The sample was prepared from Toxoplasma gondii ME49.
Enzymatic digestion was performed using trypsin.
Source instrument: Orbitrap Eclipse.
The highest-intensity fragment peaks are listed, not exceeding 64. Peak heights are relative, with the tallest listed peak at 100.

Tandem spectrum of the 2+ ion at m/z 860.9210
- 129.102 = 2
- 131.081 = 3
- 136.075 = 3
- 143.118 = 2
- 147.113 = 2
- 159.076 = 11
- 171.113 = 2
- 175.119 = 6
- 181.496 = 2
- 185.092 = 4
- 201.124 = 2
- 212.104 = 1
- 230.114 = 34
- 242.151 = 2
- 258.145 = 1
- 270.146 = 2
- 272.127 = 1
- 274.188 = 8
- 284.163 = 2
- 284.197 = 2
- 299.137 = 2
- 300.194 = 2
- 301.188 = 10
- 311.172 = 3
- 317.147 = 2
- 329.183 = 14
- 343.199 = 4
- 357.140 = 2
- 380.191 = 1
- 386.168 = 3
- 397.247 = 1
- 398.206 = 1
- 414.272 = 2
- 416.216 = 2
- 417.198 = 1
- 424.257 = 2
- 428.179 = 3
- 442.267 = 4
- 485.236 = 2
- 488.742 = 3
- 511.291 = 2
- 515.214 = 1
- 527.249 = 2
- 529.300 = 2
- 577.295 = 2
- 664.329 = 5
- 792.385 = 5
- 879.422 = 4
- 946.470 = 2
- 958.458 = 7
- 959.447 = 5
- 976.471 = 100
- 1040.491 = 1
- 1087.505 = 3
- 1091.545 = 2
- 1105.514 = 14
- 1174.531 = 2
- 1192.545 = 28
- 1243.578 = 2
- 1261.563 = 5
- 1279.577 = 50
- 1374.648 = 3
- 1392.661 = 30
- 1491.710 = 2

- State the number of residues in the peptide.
  18 residues long.

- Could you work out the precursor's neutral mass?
  1719.827 Da, obtained as 2 × (m/z − 1.00728).

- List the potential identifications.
  SAAVLSSEPSGASSSEVR (prob. 99%)

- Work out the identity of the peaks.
  131.08 [a2], 143.12 [internal AV-28], 159.08 [b2], 171.11 [internal AV], 175.12 [y1], 185.09 [internal PS], 201.12 [internal LS], 212.10 [b3-18], 230.11 [b3], 242.15 [internal AAV], 274.19 [y2], 284.20 [internal AVL], 300.19 [internal VLS], 301.19 [a4], 311.17 [b4-18], 329.18 [b4], 414.27 [a5], 417.20 [internal LSSE], 424.26 [b5-18], 442.27 [b5], 488.74 [y10^2], 511.29 [b6-18], 529.30 [b6], 577.30 [y5], 664.33 [y6], 792.39 [y8], 879.42 [y9], 958.46 [y10-18], 959.45 [y10-17], 976.47 [y10], 1087.51 [y11-18], 1105.51 [y11], 1174.53 [y12-18], 1192.55 [y12], 1261.56 [y13-18], 1279.58 [y13], 1374.65 [y14-18], 1392.66 [y14]